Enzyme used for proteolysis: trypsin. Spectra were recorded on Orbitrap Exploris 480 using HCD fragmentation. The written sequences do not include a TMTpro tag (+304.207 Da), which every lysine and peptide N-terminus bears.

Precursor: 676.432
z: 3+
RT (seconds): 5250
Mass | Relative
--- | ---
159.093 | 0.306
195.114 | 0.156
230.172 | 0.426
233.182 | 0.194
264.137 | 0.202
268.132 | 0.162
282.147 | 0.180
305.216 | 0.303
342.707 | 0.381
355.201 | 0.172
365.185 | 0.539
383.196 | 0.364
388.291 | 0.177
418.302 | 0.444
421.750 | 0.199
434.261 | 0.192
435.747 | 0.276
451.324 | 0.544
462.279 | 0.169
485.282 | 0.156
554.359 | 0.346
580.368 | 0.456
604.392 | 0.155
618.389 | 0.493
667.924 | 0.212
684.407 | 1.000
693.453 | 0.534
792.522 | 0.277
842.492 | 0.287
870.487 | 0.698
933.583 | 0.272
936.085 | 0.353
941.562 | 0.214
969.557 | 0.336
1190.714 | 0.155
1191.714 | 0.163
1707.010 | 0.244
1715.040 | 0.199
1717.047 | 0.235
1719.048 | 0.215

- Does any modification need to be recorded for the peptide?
  The answer is no.

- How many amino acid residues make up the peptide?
  Residues: 9.

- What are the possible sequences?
  EKLQQVLEK [confident]

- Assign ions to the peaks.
  451.32 y1, 580.37 y2, 693.45 y3, 792.52 y4, 434.26 b1, 554.36 b4²⁺, 618.39 b5²⁺, 667.92 b6²⁺, 305.22 whole tag

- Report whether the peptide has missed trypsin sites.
  1 skipped, after K2.